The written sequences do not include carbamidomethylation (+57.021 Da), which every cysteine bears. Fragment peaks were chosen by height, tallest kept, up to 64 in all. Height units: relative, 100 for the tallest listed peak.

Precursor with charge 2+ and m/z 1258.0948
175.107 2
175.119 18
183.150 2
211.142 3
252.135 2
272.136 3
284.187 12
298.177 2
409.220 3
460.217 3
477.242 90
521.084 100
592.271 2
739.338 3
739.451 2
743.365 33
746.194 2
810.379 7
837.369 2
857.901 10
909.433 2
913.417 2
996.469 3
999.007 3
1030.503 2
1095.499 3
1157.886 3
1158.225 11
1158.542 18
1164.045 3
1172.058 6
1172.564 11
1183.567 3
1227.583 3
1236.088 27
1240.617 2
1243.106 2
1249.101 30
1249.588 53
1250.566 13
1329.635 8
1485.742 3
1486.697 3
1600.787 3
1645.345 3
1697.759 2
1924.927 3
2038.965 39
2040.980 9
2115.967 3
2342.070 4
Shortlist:
1. ATPISTTENDRFWSVAFDSTNR - firm
PTMs: none
Molecular formula: C109H163N31O38
Theoretical neutral mass: 2514.1775 Da
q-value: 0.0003
Protein: Conserved domain protein (MXAN_5024, Q1D2E4)
Position in protein: 400-421
Observed mass: 2514.175 Da
Order not shown by the fragments: A1-T2, P3-E8, N9-D10, F12-W13, S19-N21
Assignments:
175.107 2 unassigned
175.119 18 y1
183.150 2 int. PI-CO
211.142 3 int. PI
252.135 2 b3-H2O
272.136 3 y2-NH3
284.187 12 unassigned
298.177 2 int. PIS
409.220 3 unassigned
460.217 3 y4-NH3
477.242 90 y4
521.084 100 unassigned
592.271 2 y5
739.338 3 y6
739.451 2 unassigned
743.365 33 y12^2+
746.194 2 unassigned
810.379 7 y7
837.369 2 unassigned
857.901 10 y14^2+
909.433 2 y8
913.417 2 y15-H2O^2+
996.469 3 y9
999.007 3 unassigned
1030.503 2 unassigned
1095.499 3 unassigned
1157.886 3 unassigned
1158.225 11 unassigned
1158.542 18 unassigned
1164.045 3 unassigned
1172.058 6 y20^2+
1172.564 11 y20^2+ 13C
1183.567 3 unassigned
1227.583 3 unassigned
1236.088 27 unassigned
1240.617 2 unassigned
1243.106 2 unassigned
1249.101 30 precursor-H2O^2+
1249.588 53 precursor-NH3^2+
1250.566 13 unassigned
1329.635 8 y11
1485.742 3 y12
1486.697 3 unassigned
1600.787 3 unassigned
1645.345 3 unassigned
1697.759 2 y14-NH3
1924.927 3 unassigned
2038.965 39 b18
2040.980 9 unassigned
2115.967 3 y18-NH3
2342.070 4 unassigned

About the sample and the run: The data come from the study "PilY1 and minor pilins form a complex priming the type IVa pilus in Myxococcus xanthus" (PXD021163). Source organism: Myxococcus xanthus DK 1622. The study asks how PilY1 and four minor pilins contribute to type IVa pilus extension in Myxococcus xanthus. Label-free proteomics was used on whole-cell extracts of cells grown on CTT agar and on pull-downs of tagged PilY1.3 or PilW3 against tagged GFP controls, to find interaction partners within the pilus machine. Cells lysed in 2% SLS at 95 °C, reduced (TCEP), alkylated (iodoacetamide), acetone precipitated, trypsin digested, C18 desalted; nanoLC C18 120 min gradient on Q Exactive Plus, data-dependent MS/MS, label-free quantification (iBAQ). Sample conditions: strain: DK1622 derivative. Digestion enzyme: trypsin.